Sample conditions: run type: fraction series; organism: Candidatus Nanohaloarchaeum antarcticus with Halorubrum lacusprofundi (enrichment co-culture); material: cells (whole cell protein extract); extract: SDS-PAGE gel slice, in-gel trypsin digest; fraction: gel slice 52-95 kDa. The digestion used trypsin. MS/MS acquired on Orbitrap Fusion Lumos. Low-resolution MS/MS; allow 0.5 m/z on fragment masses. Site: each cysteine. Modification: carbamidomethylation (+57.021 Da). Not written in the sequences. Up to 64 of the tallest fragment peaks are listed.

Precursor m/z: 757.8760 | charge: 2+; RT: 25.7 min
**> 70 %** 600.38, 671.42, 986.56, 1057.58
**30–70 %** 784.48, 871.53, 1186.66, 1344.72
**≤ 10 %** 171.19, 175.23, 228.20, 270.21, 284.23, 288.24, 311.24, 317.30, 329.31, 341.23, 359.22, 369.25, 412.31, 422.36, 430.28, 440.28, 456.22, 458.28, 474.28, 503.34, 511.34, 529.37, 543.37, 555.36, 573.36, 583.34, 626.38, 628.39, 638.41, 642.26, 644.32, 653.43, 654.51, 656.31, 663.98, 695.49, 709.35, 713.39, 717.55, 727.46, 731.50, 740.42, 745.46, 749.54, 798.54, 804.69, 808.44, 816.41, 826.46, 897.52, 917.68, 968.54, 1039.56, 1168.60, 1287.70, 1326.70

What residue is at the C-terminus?
That is arginine (R).

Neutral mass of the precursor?
The calculation (m/z − 1.00728) × 2 returns 1513.737 Da.

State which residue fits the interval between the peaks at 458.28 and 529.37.
That is a gap of 71.09, so it matches alanine (A) (residue mass 71.04).

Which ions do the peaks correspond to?
| m/z | ion |
|---|---|
| 671.42 | y7 |
| 600.38 | y6 |
| 1057.58 | y11 |
| 986.56 | y10 |
| 871.53 | y9 |
| 1186.66 | y12 |
| 1344.72 | y14 |
| 784.48 | y8 |
| 713.39 | b8-18 |
| 1168.60 | y12-18 |
| 440.28 | b5-18 |
| 1287.70 | y13 |
| 583.34 | y6-17 |
| 826.46 | b9-18 |
| 511.34 | b6-18 |
| 317.30 | y3 |
| 1326.70 | y14-18 |
| 644.32 | b7 |
| 430.28 | a5 |
| 731.50 | b8 |
| 968.54 | y10-18 |
| 329.31 | b4 |
| 897.52 | b10-18 |
| 1039.56 | y11-18 |
| 626.38 | b7-18 |
| 458.28 | b5 |
| 529.37 | b6 |
| 503.34 | y5 |
| 171.19 | b2 |
| 311.24 | b4-18 |
| 175.23 | y1 |
| 653.43 | y7-18 |

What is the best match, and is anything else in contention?
  AVGTEADSIAPGEAAR (0.99)

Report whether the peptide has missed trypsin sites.
None were missed.

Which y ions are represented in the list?
y1, y3, y5, y6, y7, y8, y9, y10, y11, y12, y13 and y14.